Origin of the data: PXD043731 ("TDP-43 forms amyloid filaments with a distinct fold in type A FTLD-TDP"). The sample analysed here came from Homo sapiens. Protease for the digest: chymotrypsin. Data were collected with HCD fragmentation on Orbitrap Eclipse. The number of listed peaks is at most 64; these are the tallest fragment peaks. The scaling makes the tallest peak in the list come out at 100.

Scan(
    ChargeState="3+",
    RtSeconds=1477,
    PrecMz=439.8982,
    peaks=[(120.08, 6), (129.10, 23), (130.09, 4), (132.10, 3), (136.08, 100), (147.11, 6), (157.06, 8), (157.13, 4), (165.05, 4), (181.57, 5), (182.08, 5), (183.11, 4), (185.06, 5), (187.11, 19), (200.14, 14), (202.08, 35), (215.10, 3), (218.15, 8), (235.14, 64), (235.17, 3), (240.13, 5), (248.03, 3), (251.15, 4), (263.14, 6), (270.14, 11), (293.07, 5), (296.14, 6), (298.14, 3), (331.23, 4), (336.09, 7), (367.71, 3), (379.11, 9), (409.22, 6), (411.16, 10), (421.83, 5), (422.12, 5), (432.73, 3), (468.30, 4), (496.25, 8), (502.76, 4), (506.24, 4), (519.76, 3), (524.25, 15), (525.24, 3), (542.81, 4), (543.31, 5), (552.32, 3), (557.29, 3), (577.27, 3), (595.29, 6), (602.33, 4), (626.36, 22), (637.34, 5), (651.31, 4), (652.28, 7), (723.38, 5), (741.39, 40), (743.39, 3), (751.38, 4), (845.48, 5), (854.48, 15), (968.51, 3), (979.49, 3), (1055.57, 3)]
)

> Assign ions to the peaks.
y1 at 147.11 | y2 at 218.15 | y3 at 331.23 | y4 at 468.30 | y6 at 626.36 | y7 at 741.39 | y8 at 854.48 | y9 at 968.51 | b2 at 263.14 | y1-H2O at 129.10 | y1-NH3 at 130.09 | y2-H2O at 200.14 | y5-NH3 at 552.32 | y7-H2O at 723.38 | y10-NH3++ at 519.76 | a2 at 235.14 | VS internal at 187.11 | SN internal at 202.08 | HI internal at 251.15 | GTH internal at 296.14 | GTHI internal at 409.22 | DGTH internal at 411.16 | imm(Y) at 136.08

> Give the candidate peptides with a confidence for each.
YVSNIDGTHIAK
Confidence: 99%